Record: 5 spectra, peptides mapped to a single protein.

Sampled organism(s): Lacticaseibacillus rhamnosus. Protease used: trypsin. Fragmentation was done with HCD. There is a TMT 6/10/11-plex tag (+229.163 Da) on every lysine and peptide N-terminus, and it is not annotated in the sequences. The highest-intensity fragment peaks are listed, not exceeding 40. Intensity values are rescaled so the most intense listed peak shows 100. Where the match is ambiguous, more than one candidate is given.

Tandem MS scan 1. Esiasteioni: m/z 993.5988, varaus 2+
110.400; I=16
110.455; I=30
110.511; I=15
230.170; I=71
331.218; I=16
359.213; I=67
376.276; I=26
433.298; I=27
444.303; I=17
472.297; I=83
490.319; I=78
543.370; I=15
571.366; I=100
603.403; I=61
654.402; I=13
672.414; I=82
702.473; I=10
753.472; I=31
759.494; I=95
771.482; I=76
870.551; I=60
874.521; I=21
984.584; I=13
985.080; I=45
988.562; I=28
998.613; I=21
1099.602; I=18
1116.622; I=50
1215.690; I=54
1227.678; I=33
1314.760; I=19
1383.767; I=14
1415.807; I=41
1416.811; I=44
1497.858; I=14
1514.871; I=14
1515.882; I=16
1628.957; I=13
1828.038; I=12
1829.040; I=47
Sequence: ELVTVVQNDGVLGGK (prob. 0.90)
Ion assignments: 230.170 is tag ion, 331.218 is a1, 359.213 is b1, 376.276 is y1, 433.298 is y2, 444.303 is a2, 472.297 is b2, 490.319 is y3, 543.370 is a3, 571.366 is b3, 603.403 is y4, 654.402 is b4-H2O, 672.414 is b4, 702.473 is y5, 753.472 is b5-H2O, 759.494 is y6, 771.482 is b5, 870.551 is b6, 874.521 is y7, 984.584 is prec-H2O^2, 985.080 is prec-NH3^2, 988.562 is y8, 998.613 is b7, 1099.602 is y9-NH3, 1116.622 is y9, 1215.690 is y10, 1227.678 is b9, 1314.760 is y11, 1383.767 is b11, 1415.807 is y12, 1416.811 is y12 isotope, 1497.858 is y13-NH3, 1514.871 is y13, 1515.882 is y13 isotope

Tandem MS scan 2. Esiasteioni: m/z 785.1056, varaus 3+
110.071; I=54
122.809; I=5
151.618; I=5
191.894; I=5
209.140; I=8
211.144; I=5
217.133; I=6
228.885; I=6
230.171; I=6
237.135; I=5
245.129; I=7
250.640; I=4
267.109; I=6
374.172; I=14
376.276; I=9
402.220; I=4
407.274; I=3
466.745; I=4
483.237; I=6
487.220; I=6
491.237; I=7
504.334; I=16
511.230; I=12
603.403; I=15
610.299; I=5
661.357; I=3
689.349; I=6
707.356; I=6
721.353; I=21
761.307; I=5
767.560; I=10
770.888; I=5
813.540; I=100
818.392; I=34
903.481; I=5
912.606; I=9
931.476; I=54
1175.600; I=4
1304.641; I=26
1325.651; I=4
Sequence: GDMGVEIPFEHVPIVQK (prob. 0.99)
Ion assignments: 110.071 is imm. H, 209.140 is int(HV-CO), 211.144 is int(IP), 217.133 is int(PF-CO), 230.171 is tag ion, 237.135 is int(HV), 245.129 is int(PF), 267.109 is int(EH), 374.172 is int(PFE), 376.276 is y1, 402.220 is b2, 407.274 is y5^2, 504.334 is y2, 511.230 is int(PFEH), 603.403 is y3, 610.299 is int(PFEHV), 661.357 is a5, 689.349 is b5, 707.356 is int(PFEHVP), 721.353 is b11^2, 770.888 is b12^2, 813.540 is y5, 818.392 is b6, 903.481 is a7, 912.606 is y6, 931.476 is b7, 1175.600 is b9, 1304.641 is b10

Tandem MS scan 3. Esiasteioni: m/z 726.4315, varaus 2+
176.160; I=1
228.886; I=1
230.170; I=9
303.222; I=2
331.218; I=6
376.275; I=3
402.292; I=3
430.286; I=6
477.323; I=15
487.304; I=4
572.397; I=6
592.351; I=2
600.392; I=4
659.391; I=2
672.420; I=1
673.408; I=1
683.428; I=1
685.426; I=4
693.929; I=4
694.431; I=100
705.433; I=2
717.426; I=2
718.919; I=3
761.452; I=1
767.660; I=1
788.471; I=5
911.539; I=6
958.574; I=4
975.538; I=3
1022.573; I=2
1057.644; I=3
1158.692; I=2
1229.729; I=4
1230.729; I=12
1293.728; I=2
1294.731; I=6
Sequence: TVGIM[Oxidation]LDTK (prob. 0.99)
Ion assignments: 230.170 is tag ion, 303.222 is a1, 331.218 is b1, 376.275 is y1, 402.292 is a2, 430.286 is b2, 477.323 is y2, 487.304 is b3, 572.397 is a4, 592.351 is y3, 600.392 is b4, 683.428 is b5-CH4SO, 694.431 is prec-CH4SO^2, 705.433 is y4, 717.426 is prec-H2O^2, 788.471 is y5-CH4SO, 911.539 is b7-CH4SO, 958.574 is y7-CH4SO, 975.538 is b7, 1022.573 is y7, 1057.644 is y8-CH4SO

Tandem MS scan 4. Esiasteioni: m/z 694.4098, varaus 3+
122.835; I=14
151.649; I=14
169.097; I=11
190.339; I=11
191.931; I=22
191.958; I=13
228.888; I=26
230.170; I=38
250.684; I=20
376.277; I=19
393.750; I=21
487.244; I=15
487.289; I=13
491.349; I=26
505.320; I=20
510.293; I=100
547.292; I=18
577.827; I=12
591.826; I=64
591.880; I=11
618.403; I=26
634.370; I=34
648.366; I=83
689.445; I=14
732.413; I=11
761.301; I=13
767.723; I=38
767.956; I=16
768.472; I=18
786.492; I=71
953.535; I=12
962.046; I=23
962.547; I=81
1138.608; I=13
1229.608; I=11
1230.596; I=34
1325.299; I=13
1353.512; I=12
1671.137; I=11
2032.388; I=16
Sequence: TTDKDYLPAIEK (prob. 0.99)
Ion assignments: 169.097 is int(PA), 230.170 is tag ion, 376.277 is y1, 393.750 is y5^2, 505.320 is y2, 510.293 is b5^2, 547.292 is b3, 591.826 is b6^2, 618.403 is y3, 648.366 is b7^2, 689.445 is y4, 732.413 is b9^2, 786.492 is y5

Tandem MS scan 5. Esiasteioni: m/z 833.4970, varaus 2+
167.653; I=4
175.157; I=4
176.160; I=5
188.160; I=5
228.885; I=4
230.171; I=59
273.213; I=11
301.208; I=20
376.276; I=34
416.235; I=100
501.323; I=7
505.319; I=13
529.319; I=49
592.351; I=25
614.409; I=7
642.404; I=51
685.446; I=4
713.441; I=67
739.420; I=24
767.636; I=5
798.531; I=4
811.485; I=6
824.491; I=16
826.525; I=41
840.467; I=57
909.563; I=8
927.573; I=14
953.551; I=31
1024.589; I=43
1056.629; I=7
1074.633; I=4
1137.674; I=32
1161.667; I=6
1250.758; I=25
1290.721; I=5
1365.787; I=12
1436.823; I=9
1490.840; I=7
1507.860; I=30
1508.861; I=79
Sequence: ADILAITFSEK (prob. 0.99)
Ion assignments: 230.171 is tag ion, 273.213 is a1, 301.208 is b1, 376.276 is y1, 416.235 is b2, 501.323 is a3, 505.319 is y2, 529.319 is b3, 592.351 is y3, 614.409 is a4, 642.404 is b4, 685.446 is a5, 713.441 is b5, 739.420 is y4, 798.531 is a6, 824.491 is prec-H2O^2, 826.525 is b6, 840.467 is y5, 909.563 is b7-H2O, 927.573 is b7, 953.551 is y6, 1024.589 is y7, 1056.629 is b8-H2O, 1074.633 is b8, 1137.674 is y8, 1161.667 is b9, 1250.758 is y9, 1290.721 is b10, 1365.787 is y10

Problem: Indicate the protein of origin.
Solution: Pyruvate kinase (pyk, A0A7Y7UHL5).

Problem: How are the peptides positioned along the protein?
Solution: TVGIMLDTK (60-68), ELVTVVQNDGVLGGK (144-158), GDMGVEIPFEHVPIVQK (248-264), ADILAITFSEK (398-408), TTDKDYLPAIEK (517-528).

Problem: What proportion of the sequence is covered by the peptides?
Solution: Residue count: 64 covered of 588 total (11%).